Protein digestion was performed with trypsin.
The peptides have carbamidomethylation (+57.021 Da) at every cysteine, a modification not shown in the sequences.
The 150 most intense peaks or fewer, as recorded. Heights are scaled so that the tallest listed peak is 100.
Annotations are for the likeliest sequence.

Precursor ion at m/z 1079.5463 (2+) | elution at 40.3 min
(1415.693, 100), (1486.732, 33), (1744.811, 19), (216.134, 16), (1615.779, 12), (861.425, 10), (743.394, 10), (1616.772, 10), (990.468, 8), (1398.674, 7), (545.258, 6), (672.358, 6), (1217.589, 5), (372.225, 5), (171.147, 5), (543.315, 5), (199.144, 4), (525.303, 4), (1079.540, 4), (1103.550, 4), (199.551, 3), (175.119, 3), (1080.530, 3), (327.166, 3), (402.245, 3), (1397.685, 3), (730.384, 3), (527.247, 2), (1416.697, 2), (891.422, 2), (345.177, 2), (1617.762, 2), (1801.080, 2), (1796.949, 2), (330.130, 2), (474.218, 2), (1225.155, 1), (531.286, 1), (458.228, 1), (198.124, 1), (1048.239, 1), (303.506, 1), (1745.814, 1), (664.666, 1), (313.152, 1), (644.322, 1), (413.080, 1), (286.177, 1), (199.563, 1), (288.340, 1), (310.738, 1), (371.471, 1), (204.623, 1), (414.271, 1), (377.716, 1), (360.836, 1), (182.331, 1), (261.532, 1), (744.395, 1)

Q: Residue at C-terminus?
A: R (arginine).

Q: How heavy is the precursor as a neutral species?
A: 2157.078 Da, where the mass equals 2 times (m/z − 1.00728).

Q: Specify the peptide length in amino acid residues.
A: A total of 19 residues.

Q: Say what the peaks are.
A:
mz,ion
175.119,y1
402.245,y3
531.286,y4
730.384,y6
861.425,y7
990.468,y8
1103.550,y9
1217.589,y10
1415.693,y12
1486.732,y13
1615.779,y14
1744.811,y15
199.144,b2
286.177,b3
414.271,b4
543.315,b5
672.358,b6
743.394,b7
1397.685,y12-H2O
1398.674,y12-NH3
525.303,b5-H2O
171.147,a2
1079.540,p(2+)
198.124,int(SK-H2O)
216.134,int(SK)
313.152,int(PTN)
327.166,int(SKE-H2O)
330.130,int(EEA)
345.177,int(SKE)
458.228,int(KEEA)
474.218,int(SKEE)
744.395,b7 isotope
1416.697,y12 isotope
1616.772,y14 isotope
1617.762,y14 2nd isotope
1745.814,y15 isotope

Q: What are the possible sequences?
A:
1) VVSKEEAPTNLEMAQENLR (confidence 99%)

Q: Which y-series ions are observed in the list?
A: y1, y3, y4, y6, y7, y8, y9, y10, y12, y13, y14 and y15.

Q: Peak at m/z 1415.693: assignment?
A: The signal at m/z 1415.693 is annotated y12: the last 12 residues (PTNLEMAQENLR), charge 1+.

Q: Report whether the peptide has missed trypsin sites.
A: It contains 1, located after K4.

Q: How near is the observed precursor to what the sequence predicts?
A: Calculated m/z: 1079.5441; error: +2.1 ppm.